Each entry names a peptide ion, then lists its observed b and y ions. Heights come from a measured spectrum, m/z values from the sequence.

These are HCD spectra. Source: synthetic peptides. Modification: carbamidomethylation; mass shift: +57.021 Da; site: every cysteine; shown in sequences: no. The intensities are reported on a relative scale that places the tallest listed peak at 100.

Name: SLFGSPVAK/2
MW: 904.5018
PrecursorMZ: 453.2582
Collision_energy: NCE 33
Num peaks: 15
147.1128 5 y1
201.1234 35 b2
207.6392 1 y4(2+)
218.1499 25 y2
251.1552 1 y5(2+)
317.2183 3 y3
348.1918 1 b3
353.2001 6 y7(2+)
405.2133 1 b4
409.7422 1 y8(2+)
414.2711 54 y4
501.3031 16 y5
558.3246 62 y6
705.3930 100 y7
818.4771 1 y8

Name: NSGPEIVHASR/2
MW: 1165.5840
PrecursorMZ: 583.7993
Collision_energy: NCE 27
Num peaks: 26
175.1190 3 y1
202.0822 30 b2
259.1037 8 b3
262.1510 7 y2
285.1613 1 y5(2+)
333.1881 15 y3
341.7034 1 y6(2+)
356.1565 1 b4
406.2247 1 y7(2+)
453.2274 1 b9(2+)
454.7511 52 y8(2+)
470.2470 36 y4
483.2618 100 y9(2+)
485.1991 4 b5
526.7778 50 y10(2+)
569.3154 48 y5
598.2831 6 b6
682.3995 14 y6
697.3515 3 b7
811.4421 5 y7
834.4105 4 b8
905.4476 2 b9
908.4948 28 y8
965.5163 21 y9
992.4796 1 b10
1052.5483 1 y10

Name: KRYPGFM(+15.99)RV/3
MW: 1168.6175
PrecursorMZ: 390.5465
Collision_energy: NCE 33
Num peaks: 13
118.0863 11 y1
274.1874 49 y2
284.6492 11 y4(2+)
285.2033 53 b2
301.6741 10 b5(2+)
421.2228 100 y3
448.2667 31 b3
521.2686 37 y8(2+)
568.2912 84 y4
602.3409 47 b5
625.3126 86 y5
722.3654 16 y6
749.4093 9 b6

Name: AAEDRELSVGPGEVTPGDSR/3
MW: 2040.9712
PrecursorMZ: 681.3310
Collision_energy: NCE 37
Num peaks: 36
143.0815 5 b2
175.1190 6 y1
262.1510 100 y2
266.1297 18 y5(2+)
272.1297 1 b5(2+)
316.6536 3 y6(2+)
377.1779 3 y3
434.1994 10 y4
436.7090 1 b8(2+)
507.7462 7 y10(2+)
514.7540 1 b10(2+)
531.2521 79 y5
536.2569 1 y11(2+)
543.2521 5 b5
591.7911 1 b12(2+)
632.2998 61 y6
656.3124 1 b13(2+)
672.2947 8 b6
731.3682 42 y7
785.3788 11 b7
828.4210 3 y16(2+)
860.4108 13 y8
872.4108 30 b8
885.9345 1 y17(2+)
917.4323 27 y9
950.4557 2 y18(2+)
971.4792 27 b9
1014.4850 13 y10
1028.5007 42 b10
1071.5065 11 y11
1170.5750 1 y12
1182.5750 3 b12
1257.6069 1 y13
1311.6176 9 b13
1410.6859 1 b14
1511.7336 1 b15

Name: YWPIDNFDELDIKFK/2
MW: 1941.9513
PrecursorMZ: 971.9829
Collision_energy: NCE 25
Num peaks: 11
294.1812 3 y2
350.1499 14 b2
422.2762 3 y3
535.3602 3 y4
692.3432 4 y11(2+)
797.4116 100 y13(2+)
890.4512 9 y14(2+)
1268.6521 4 y10
1383.6791 6 y11
1408.6056 3 b11
1593.8159 19 y13

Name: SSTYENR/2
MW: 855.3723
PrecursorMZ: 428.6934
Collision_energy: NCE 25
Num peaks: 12
175.0713 28 b2
175.1190 8 y1
276.1190 2 b3
289.1619 17 y2
291.1375 16 y4(2+)
341.6614 19 y5(2+)
385.1774 3 y6(2+)
418.2045 59 y3
568.2249 18 b5
581.2678 100 y4
682.3155 95 y5
769.3475 10 y6

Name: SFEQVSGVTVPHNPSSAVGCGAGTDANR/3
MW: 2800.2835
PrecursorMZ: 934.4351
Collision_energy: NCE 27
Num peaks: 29
175.1190 8 y1
235.1077 17 b2
360.1990 6 y3
364.1503 14 b3
381.1805 7 y8(2+)
461.1958 4 y9(2+)
492.2089 17 b4
591.2773 16 b5
633.2951 8 y6
710.3177 5 y15(2+)
827.3970 7 b16(2+)
834.3992 13 b8
835.8686 8 y17(2+)
884.3950 100 y18(2+)
921.3843 6 y9
978.4058 34 y10
984.4531 34 y20(2+)
1033.9873 13 y21(2+)
1034.5153 15 b10
1062.4979 36 y22(2+)
1106.0140 96 y23(2+)
1148.5114 6 y12
1155.5482 48 y24(2+)
1219.5775 17 y25(2+)
1284.0988 5 y26(2+)
1322.5753 4 y14
1419.6282 24 y15
1533.6710 9 y16
1767.7827 11 y18

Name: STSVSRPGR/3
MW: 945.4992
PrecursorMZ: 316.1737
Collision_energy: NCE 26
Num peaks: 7
175.1190 13 y1
189.0870 7 b2
286.6668 6 y5(2+)
329.1932 7 y3
336.2010 11 y6(2+)
379.7170 100 y7(2+)
430.2408 25 y8(2+)